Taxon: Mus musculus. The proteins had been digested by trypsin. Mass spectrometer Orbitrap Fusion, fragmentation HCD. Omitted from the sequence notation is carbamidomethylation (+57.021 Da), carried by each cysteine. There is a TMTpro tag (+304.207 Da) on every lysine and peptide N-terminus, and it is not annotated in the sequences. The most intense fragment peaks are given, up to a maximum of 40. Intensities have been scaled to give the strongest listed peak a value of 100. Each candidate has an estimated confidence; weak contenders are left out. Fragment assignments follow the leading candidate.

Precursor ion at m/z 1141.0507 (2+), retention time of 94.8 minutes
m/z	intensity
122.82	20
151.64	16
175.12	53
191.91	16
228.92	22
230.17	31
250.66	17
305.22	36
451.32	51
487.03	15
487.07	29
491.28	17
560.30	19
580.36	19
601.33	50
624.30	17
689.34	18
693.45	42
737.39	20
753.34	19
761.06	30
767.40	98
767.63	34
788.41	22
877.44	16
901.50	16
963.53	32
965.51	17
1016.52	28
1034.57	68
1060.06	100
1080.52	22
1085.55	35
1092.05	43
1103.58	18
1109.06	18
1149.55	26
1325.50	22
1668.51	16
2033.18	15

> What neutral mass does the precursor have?
The expression (m/z − 1.00728) × 2 evaluates to 2280.087 Da.

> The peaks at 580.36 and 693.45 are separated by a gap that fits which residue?
Observed 113.09, residue mass 113.08, matched to leucine or isoleucine (L/I).

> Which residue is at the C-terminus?
Lysine, K.

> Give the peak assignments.
451.32 y1; 580.36 y2; 693.45 y3; 1034.57 y6; 624.30 b3; 753.34 b4; 1080.52 b7; 560.30 b3-CH4SO; 689.34 b4-CH4SO; 788.41 b5-CH4SO; 901.50 b6-CH4SO; 1016.52 b7-CH4SO; 1149.55 b8-H3PO4; 1092.05 p-H3PO4^2; 305.22 whole tag

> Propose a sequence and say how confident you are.
GM[+15.9949]DEVLDS[+79.9663]PEDLEK
Posterior probability: 99%